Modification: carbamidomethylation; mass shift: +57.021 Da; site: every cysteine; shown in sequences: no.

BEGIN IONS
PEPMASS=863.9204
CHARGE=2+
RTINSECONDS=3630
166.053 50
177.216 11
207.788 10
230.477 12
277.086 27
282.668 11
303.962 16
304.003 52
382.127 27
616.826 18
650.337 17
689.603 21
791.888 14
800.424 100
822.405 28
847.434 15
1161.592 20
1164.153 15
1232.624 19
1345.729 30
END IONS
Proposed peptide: TSSIHPAQPIEALSEM(ox), high
Matched intensity: 43%
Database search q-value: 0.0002
Protein: MAP7 domain-containing protein 3 (map7d3, A0A8M1QLL1)
Position in protein: 727-742
Species: Danio rerio
Precursor neutral mass: 1725.826 Da
Explained peaks: {"166.053": "y1+", "382.127": "y3+", "822.405": "b8+", "1161.592": "b11+", "1232.624": "b12+", "616.826": "b12++", "1345.729": "b13+", "277.086": "y2-H2O+"}

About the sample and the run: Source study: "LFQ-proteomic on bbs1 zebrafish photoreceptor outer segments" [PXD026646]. Organism: Danio rerio. Sample conditions: material: photoreceptor outer segments (retina); genotype: bbs1 knockout; time: adult, 5 months; extract: sucrose gradient enriched outer segments. enzyme=trypsin. Instrument used: Q Exactive HF. Fragmentation used: HCD.